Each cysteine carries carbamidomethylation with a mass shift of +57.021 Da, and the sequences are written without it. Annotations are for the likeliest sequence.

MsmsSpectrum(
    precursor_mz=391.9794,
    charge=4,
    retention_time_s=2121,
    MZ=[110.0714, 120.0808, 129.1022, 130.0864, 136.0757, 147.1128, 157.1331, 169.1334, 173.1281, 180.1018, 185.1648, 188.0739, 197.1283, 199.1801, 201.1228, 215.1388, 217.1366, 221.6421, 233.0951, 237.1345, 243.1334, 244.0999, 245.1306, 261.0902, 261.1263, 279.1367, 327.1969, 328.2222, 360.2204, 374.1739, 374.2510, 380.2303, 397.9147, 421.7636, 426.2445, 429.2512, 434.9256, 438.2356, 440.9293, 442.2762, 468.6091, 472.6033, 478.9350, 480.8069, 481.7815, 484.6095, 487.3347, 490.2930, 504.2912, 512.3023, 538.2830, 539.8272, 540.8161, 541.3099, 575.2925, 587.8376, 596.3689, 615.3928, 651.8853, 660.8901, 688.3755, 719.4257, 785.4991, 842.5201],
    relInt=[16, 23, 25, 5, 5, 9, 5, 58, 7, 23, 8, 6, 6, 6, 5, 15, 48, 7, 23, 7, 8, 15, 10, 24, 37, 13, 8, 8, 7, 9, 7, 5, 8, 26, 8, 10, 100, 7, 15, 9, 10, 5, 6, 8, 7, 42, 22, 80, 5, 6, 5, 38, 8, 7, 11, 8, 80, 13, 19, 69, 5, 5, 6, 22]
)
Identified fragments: 110.0714 (immonium H), 129.1022 (y1-H2O), 130.0864 (y1-NH3), 147.1128 (y1), 201.1228 (y2-NH3), 215.1388 (internal EL-CO), 217.1366 (a2), 233.0951 (internal ME-CO), 237.1345 (internal VH), 243.1334 (internal EL), 245.1306 (b2), 261.0902 (internal ME), 327.1969 (y9(3+)), 360.2204 (y10(3+)), 374.1739 (b3), 374.2510 (y3), 397.9147 (y11(3+)), 421.7636 (y8(2+)), 440.9293 (y12(3+)), 481.7815 (y9-NH3(2+)), 484.6095 (y13(3+)), 487.3347 (y4), 490.2930 (y9(2+)), 539.8272 (y10(2+)), 596.3689 (y11(2+)), 615.3928 (y5), 651.8853 (y12-H2O(2+)), 660.8901 (y12(2+)), 785.4991 (y7), 842.5201 (y8)
Putative peptide: LMELVHGGLQLRAK
Est. probability: 99%
Monoisotopic mass: 1563.8919 Da; Cleavages seen: 11 of 13

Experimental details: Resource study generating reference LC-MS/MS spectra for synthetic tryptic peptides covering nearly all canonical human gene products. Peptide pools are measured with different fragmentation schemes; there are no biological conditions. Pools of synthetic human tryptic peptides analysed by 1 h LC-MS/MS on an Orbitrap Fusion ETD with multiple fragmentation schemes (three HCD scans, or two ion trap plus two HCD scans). The sample: run type: standard. Fragmentation was carried out by HCD. The sample consists of synthetic peptides.